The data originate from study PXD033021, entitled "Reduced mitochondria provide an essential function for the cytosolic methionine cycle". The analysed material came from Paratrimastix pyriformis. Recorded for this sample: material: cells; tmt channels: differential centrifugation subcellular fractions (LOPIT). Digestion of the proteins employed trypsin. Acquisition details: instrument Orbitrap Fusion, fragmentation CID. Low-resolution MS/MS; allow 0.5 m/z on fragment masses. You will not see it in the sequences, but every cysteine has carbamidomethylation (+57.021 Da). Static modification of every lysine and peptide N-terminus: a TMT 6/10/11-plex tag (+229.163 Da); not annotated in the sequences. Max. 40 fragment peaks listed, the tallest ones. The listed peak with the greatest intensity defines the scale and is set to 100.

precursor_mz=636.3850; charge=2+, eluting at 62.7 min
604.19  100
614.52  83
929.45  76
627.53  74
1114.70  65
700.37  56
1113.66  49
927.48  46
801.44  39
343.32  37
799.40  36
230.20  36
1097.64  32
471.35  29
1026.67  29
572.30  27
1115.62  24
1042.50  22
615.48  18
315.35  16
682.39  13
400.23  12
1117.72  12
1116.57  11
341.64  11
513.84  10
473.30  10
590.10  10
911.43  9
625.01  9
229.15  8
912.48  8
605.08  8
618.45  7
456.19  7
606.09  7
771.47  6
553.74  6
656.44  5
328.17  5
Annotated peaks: 473.30 (y4); 700.37 (y6); 801.44 (y7); 929.45 (y8); 343.32 (b1); 471.35 (b2); 799.40 (b5); 927.48 (b6); 1026.67 (b7); 1097.64 (b8); 229.15 (y2-NH3); 328.17 (y3-NH3); 911.43 (y8-H2O); 682.39 (b4-H2O); 315.35 (a1); 771.47 (a5); 572.30 (b3 or y5); 627.53 (precursor-H2O++)
Call: LQTQVQVAR
Estimated confidence: 99%
Modified residues: only the fixed ones
Theoretical neutral mass: 1270.7560 Da
Precursor mass error: -0.5 ppm
Explained intensity: 51%
Bonds covered: 7 of 8
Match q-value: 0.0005
Source protein: Epidermal growth factor receptor substrate 15 (PAPYR_9630, A0ABQ8U7U6)
Residues: 776-784
Residues the ladder does not order: Q4-V5